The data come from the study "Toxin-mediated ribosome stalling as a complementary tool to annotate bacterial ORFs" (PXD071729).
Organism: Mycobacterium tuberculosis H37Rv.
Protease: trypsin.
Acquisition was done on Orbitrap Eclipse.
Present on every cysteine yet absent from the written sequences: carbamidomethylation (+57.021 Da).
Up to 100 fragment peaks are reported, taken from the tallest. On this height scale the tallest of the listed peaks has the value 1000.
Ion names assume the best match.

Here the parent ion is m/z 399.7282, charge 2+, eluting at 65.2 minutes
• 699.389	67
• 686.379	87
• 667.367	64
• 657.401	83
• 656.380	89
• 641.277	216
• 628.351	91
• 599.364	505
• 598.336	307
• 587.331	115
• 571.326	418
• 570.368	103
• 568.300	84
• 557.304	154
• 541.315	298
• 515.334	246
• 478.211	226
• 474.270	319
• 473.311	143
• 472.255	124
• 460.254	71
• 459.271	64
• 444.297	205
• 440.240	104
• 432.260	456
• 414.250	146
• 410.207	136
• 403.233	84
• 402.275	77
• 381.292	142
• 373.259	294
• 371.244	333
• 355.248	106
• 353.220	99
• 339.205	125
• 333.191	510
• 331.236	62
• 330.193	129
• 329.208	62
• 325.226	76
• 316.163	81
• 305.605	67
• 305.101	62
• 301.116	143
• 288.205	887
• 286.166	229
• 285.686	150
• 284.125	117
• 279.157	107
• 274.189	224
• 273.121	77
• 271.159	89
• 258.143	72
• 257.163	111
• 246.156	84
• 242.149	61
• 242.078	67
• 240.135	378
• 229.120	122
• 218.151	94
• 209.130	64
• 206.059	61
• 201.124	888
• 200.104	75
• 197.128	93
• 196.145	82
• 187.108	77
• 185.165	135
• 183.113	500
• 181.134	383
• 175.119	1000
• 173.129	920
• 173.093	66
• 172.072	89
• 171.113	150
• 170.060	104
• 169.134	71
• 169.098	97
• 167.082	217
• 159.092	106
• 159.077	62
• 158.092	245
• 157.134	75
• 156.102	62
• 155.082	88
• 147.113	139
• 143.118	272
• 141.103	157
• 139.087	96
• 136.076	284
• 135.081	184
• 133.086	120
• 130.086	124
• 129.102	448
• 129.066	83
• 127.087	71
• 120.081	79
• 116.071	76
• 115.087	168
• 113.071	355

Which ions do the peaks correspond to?
y(1)+ 175.119, y(2)+ 288.205, y(3)+ 403.233, y(4)+ 460.254, y(5)+ 557.304, y(5)++ 279.157, y(6)+ 628.351, y(7)+ 699.389, b(2)+ 171.113, b(3)+ 242.149, b(4)+ 339.205, y(1)-NH3+ 158.092, a(2)+ 143.118

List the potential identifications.
VAAPGDLR
Match probability: 0.99
Likely co-fragmented peptide: EVPAAIAK, charge 2, m/z 399.74; its peaks: y(1)+ 147.113, y(2)+ 218.151, b(2)+ 229.120, y(3)+ 331.236, y(4)+ 402.275, y(5)+ 473.311, y(6)+ 570.368